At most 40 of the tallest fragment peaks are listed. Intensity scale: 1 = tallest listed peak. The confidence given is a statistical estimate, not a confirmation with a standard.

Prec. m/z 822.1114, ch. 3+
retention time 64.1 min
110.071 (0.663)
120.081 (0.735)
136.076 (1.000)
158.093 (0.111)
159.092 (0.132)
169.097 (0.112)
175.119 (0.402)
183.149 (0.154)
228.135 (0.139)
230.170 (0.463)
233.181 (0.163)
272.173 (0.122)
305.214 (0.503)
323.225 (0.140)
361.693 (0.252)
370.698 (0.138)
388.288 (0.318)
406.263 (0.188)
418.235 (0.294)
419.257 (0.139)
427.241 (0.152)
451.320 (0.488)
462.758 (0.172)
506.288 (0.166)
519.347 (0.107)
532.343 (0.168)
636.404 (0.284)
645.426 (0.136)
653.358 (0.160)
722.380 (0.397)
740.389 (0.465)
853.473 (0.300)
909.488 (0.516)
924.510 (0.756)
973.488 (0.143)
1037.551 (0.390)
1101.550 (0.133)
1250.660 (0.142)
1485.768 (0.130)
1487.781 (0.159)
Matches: {"(tmtpro)-SNFSLAILNVGAPAAGM(ox)NAAVR": 0.90}
Modified residues: a TMTpro tag on the N-terminus and oxidation on M17; Formula: C101[13C]7H179N29[15N]2O32S; Monoisotopic mass: 2463.3229 Da; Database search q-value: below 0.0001; Protein match: ATP-dependent 6-phosphofructokinase, liver type (PFKL, P17858); Taxon: Homo sapiens
Annotation:
924.510 → b6
120.081 → imm(F)
909.488 → y10-CH4SO
305.214 → intact tag
740.389 → b4
175.119 → y1
722.380 → b4-H2O
1037.551 → y12-CH4SO
853.473 → b5
506.288 → b2
653.358 → b3
973.488 → y10
1250.660 → y14-CH4SO
228.135 → internal VGA
1101.550 → y12
158.093 → y1-NH3

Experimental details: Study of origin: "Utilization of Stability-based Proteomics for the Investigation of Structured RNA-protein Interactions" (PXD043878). Taxon: Homo sapiens. Sample conditions: strain: LNCaP; material: nuclear lysate. The proteins were cleaved with trypsin. Spectra were recorded on Orbitrap Exploris 480 using HCD fragmentation.